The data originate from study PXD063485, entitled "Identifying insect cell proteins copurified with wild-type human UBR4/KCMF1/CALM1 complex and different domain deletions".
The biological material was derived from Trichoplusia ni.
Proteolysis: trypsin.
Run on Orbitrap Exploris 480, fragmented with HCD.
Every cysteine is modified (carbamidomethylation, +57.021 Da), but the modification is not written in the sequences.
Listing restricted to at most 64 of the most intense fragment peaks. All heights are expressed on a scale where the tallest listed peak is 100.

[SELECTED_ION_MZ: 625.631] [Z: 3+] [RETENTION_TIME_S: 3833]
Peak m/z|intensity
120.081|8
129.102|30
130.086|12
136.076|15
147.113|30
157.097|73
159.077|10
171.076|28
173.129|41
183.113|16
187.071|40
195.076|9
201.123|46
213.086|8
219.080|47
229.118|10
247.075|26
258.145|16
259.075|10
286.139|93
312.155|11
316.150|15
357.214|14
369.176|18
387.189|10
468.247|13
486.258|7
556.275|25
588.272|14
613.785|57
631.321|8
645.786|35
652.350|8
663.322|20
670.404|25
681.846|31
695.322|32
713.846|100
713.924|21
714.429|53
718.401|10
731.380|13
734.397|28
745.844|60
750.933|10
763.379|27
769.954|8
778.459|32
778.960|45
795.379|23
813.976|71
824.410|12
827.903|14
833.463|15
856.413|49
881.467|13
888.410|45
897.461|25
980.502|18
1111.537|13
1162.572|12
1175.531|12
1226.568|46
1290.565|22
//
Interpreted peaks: y1 = 147.113 | y7 = 734.397 | y8 = 897.461 | y10 = 1175.531 | y10^2 = 588.272 | y11 = 1290.565 | y11^2 = 645.786 | y12^2 = 695.322 | y13^2 = 745.844 | y14^2 = 795.379 | y16^2 = 888.410 | b2 = 157.097 | b3 = 286.139 | b5 = 486.258 | y1-NH3 = 130.086 | y7-CH4SO = 670.404 | y8-CH4SO = 833.463 | y9-CH4SO = 980.502 | y10-CH4SO = 1111.537 | y10-CH4SO^2 = 556.275 | y11-CH4SO = 1226.568 | y11-CH4SO^2 = 613.785 | y12-CH4SO^2 = 663.322 | y13-CH4SO^2 = 713.846 | y14-CH4SO^2 = 763.379 | y16-CH4SO^2 = 856.413 | b5-H2O = 468.247 | a2 = 129.102 | a3 = 258.145 | int(TVD) = 316.150 | int(GEVT) = 387.189 | Y immonium = 136.076
Best candidate: VGEVTVDMM[+15.9949]YGGM[+15.9949]RGIK
P(correct): 0.55
Could also be: VGEVTVDM[+15.9949]MYGGM[+15.9949]RGIK (0.35); VGEVTVDM[+15.9949]M[+15.9949]YGGMRGIK (0.10)
Same sequence; the site is what is uncertain.
Taxon: Trichoplusia ni